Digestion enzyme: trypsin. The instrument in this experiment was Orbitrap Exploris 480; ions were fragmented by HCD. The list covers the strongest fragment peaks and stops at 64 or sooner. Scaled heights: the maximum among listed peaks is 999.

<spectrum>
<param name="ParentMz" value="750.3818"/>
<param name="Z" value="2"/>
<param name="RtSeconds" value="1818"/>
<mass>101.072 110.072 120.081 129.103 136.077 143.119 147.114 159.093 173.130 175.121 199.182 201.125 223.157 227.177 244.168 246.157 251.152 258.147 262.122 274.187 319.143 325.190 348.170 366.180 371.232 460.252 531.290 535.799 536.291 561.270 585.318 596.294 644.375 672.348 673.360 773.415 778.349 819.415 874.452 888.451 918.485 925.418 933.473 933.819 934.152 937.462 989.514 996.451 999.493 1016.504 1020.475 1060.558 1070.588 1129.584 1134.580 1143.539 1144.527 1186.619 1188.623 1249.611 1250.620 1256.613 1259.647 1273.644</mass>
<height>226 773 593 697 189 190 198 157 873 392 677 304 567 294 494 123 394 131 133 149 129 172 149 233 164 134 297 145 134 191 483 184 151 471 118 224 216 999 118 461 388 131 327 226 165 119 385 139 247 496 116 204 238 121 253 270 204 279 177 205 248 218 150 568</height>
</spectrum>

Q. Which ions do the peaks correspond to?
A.
y1 +K: 147.114
y2 +P: 244.168
y10: 1134.580
y11 +D: 1249.611
b2 +HI: 251.152
b3 +D: 366.180
b7: 778.349
b8 +F: 925.418
b9 +A: 996.451
b10 +F: 1143.539
b11 +L: 1256.613
y1-H2O: 129.103
b3-H2O: 348.170
a2: 223.157
imm. H: 110.072
imm. F: 120.081
y11 M+1: 1250.620

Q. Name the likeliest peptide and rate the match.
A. HIDPDAEFAFLPK [0.99]
Further peaks fit a co-eluting peptide: ILSGLQDEIAGEVR, charge 2, m/z 750.41; its peaks: y1 175.121, b2 227.177, b4 371.232, y4 460.252, y5 531.290, y6 644.375, y8 888.451, y9 1016.504, y11 1186.619, y12 1273.644